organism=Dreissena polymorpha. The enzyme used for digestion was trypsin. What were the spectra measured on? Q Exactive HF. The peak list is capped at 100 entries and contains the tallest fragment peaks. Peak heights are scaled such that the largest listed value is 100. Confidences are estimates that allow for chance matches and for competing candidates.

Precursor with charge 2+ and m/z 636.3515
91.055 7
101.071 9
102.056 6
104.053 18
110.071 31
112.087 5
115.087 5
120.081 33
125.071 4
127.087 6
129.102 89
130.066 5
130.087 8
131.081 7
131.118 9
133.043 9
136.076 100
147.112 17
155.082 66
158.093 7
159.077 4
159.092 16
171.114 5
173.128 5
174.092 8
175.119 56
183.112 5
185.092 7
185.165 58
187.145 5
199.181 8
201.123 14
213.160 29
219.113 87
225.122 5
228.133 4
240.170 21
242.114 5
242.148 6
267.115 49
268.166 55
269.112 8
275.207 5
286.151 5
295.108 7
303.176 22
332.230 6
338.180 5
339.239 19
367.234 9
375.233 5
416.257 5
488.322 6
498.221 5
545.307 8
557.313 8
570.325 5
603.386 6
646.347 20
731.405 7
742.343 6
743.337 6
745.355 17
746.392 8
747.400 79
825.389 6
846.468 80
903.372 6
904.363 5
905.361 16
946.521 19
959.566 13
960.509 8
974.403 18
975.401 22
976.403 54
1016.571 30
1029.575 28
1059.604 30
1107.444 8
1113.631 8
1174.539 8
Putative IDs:
1. ASPGLVTTLEQR, 0.99
Molecular formula: C54H94N16O19
Cleavages seen: 9 of 11
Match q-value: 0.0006
Protein: Ubiquitin-activating enzyme E1 C-terminal domain-containing protein (DPMN_103395, A0A9D4H8D5)
Protein's organism: Dreissena polymorpha
Interpreted peaks: {"101.071": "imm(Q)", "102.056": "imm(E)", "112.087": "imm(R-NH3)", "131.081": "a2", "158.093": "y1-NH3", "159.077": "b2", "175.119": "y1", "228.133": "a3", "242.114": "internal-SPG", "268.166": "internal-PGL", "286.151": "y2-NH3", "303.176": "y2", "367.234": "internal-PGLV", "545.307": "y4", "557.313": "y10 2+", "646.347": "y5", "747.400": "y6", "846.468": "y7", "959.566": "y8", "1016.571": "y9", "1113.631": "y10"}